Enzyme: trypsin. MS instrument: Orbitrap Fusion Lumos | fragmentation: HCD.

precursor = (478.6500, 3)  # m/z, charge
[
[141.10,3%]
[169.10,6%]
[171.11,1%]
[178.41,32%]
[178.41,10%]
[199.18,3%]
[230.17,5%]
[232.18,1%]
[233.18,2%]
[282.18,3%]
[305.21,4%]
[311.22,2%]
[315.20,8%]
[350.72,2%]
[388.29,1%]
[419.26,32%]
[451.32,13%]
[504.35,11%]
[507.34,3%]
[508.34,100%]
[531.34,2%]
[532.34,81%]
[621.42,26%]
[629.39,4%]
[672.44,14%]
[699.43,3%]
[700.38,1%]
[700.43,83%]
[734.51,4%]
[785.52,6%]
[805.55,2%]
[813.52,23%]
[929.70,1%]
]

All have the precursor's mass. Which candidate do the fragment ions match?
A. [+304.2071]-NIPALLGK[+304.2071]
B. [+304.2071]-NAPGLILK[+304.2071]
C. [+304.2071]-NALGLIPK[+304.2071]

Select A ([+304.2071]-NIPALLGK[+304.2071]). b and y ions matched in the spectrum: 11 for A, 3 for B and 3 for C.

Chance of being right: 99%
Fragment ions: 451.32 -> y1, 508.34 -> y2, 621.42 -> y3, 311.22 -> y3^2, 734.51 -> y4, 805.55 -> y5, 419.26 -> b1, 532.34 -> b2, 629.39 -> b3, 700.43 -> b4, 813.52 -> b5, 504.35 -> a2, 672.44 -> a4, 785.52 -> a5, 141.10 -> int. PA-CO, 169.10 -> int. PA, 171.11 -> int. LG, 282.18 -> int. IPA, 305.21 -> cleaved tag